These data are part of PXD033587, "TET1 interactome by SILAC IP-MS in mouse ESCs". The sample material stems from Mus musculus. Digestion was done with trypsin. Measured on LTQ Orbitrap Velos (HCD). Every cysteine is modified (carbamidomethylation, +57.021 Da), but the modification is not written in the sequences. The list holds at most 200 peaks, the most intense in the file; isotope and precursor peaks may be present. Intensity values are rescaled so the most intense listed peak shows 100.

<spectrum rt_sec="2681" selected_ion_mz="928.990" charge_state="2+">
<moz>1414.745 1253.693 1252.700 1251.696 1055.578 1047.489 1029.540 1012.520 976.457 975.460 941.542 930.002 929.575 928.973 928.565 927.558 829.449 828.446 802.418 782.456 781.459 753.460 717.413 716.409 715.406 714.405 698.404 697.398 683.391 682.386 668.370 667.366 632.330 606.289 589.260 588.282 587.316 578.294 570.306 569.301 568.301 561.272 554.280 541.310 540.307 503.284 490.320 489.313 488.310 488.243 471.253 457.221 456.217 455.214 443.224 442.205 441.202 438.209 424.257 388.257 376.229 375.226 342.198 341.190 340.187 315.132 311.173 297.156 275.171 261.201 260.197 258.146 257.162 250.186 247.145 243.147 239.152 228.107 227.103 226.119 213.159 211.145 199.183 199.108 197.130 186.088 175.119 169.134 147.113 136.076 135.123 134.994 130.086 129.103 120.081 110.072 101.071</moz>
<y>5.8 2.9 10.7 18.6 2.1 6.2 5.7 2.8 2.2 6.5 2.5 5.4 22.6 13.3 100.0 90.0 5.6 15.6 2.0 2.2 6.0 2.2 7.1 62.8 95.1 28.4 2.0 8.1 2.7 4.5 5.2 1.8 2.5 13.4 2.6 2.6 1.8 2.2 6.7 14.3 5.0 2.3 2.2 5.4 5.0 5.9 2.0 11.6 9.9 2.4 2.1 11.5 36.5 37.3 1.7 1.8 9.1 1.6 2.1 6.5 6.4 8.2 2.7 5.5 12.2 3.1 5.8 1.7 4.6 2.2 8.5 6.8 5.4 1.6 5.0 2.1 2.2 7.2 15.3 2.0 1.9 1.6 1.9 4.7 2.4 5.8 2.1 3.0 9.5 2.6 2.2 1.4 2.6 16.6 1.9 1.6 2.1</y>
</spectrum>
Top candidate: KNAEYPVNLPVEDIQK
Confidence in the match: 0.99
Modifications: none
Molecular formula: C83H133N21O27
Monoisotopic mass: 1855.9680 Da
Protein match: MORC family CW-type zinc finger protein 3 (Morc3, F7BJB9)
Organism: Mus musculus
Measured neutral mass: 1855.965 Da
Annotation:
ion	m/z
imm. Q	101.071
y(1)-H2O	129.103
y(1)-NH3	130.086
imm. Y	136.076
y(1)	147.113
b(2)-NH3	226.119
b(2)	243.147
y(2)-H2O	257.162
y(2)-NH3	258.146
y(2)	275.171
b(3)-NH3	297.156
PVN internal	311.173
NAE internal	315.132
y(3)	388.257
PVNL internal	424.257
PVED internal	441.202
PVED internal 13C	442.205
b(4)	443.224
y(4)	503.284
y(10)-NH3++	569.301
a(5)	578.294
b(5)-H2O	588.282
b(5)-NH3	589.260
b(5)	606.289
y(5)	632.330
b(7)	802.418
y(7)	828.446
y(7) 13C	829.449
y(8)	941.542
b(9)-NH3	1012.520
b(9)	1029.540
y(9)	1055.578
y(11)	1251.696
y(11) 13C	1252.700
y(11) 13C2	1253.693
y(12)	1414.745